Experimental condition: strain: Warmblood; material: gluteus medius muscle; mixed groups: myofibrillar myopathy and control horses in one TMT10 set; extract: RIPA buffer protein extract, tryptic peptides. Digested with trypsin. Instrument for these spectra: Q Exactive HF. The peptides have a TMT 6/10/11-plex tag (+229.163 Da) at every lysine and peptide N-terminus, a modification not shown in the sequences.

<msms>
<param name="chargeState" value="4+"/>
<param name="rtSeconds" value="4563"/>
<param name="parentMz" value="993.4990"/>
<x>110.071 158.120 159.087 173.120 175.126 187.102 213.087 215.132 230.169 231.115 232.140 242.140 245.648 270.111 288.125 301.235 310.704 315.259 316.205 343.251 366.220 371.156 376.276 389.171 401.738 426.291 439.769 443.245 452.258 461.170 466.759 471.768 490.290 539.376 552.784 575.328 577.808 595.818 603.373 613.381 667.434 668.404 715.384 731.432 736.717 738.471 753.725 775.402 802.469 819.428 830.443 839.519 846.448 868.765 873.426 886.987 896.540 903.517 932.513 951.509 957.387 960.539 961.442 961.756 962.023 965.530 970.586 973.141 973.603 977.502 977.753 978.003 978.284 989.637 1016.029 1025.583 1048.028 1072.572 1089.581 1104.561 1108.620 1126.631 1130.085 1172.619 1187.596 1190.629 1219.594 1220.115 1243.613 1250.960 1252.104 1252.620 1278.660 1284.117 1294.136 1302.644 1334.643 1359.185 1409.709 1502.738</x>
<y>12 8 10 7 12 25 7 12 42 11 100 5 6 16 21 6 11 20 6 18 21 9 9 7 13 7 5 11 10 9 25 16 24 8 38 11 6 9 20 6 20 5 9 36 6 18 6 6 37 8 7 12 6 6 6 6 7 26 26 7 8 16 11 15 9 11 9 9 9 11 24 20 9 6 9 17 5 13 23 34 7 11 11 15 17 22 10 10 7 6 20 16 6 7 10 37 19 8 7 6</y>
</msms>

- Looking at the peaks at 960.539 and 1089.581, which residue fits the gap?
  Gap 129.042: glutamate (E), residue mass 129.043.

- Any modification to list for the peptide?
  Affirmative: oxidation on M2 and oxidation on M19.

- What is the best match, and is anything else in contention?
  IM(+15.99)LQATGETITEDDIEELM(+15.99)KDGDKNNDGR, probability 99%

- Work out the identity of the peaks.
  [(232.140, "y2"), (932.513, "y6"), (466.759, "y6 2+"), (1104.561, "y8"), (552.784, "y8 2+"), (1219.594, "y9"), (1048.028, "y14 2+"), (736.717, "y15 3+"), (1284.117, "y18 2+"), (1334.643, "y19 2+"), (343.251, "b1"), (490.290, "b2"), (603.373, "b3"), (731.432, "b4"), (802.469, "b5"), (903.517, "b6"), (960.539, "b7"), (1089.581, "b8"), (1190.629, "b9"), (1016.029, "y14-CH4SO 2+"), (1302.644, "y19-CH4SO 2+"), (426.291, "b2-CH4SO"), (539.376, "b3-CH4SO"), (667.434, "b4-CH4SO"), (738.471, "b5-CH4SO"), (839.519, "b6-CH4SO"), (896.540, "b7-CH4SO"), (1025.583, "b8-CH4SO"), (1126.631, "b9-CH4SO"), (1172.619, "b9-H2O"), (315.259, "a1"), (977.502, "precursor-CH4SO 4+"), (230.169, "cleaved tag"), (977.753, "precursor-CH4SO 4+ iso1"), (978.003, "precursor-CH4SO 4+ iso2")]